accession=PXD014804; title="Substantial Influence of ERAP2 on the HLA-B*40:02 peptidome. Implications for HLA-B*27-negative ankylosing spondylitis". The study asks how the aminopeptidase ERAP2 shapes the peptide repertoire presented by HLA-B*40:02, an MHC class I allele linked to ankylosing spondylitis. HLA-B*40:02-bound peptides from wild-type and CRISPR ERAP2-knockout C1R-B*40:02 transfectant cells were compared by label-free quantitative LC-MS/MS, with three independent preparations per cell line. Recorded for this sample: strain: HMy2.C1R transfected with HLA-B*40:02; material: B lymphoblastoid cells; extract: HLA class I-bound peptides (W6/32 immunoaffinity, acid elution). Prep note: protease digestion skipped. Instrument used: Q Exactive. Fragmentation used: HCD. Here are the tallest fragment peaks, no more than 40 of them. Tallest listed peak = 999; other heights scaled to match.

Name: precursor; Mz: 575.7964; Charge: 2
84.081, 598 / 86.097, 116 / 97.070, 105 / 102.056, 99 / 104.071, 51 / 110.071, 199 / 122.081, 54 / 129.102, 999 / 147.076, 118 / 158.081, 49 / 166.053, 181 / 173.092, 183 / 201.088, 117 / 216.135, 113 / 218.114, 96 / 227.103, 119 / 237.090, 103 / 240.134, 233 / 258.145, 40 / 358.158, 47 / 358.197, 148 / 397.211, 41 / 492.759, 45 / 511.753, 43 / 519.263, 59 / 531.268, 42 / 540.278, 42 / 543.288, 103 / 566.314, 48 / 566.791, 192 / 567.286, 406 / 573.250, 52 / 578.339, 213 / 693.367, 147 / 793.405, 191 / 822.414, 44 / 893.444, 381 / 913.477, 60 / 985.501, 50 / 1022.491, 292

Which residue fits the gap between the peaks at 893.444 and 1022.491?
The gap comes to 129.047. The residue that fits is glutamate (E), residue mass 129.043.

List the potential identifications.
{"KEAEDGFRKA": "99%"}

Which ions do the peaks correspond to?
84.08 Imm-K-NH3; 102.06 Imm-E; 240.13 b2-H2O+; 258.15 b2+; 511.75 y9++; 531.27 b9++; 566.79 precursor-H2O++; 567.29 precursor-NH3++; 573.25 b5+; 578.34 y5+; 693.37 y6+; 822.41 y7+; 893.44 y8+; 1022.49 y9+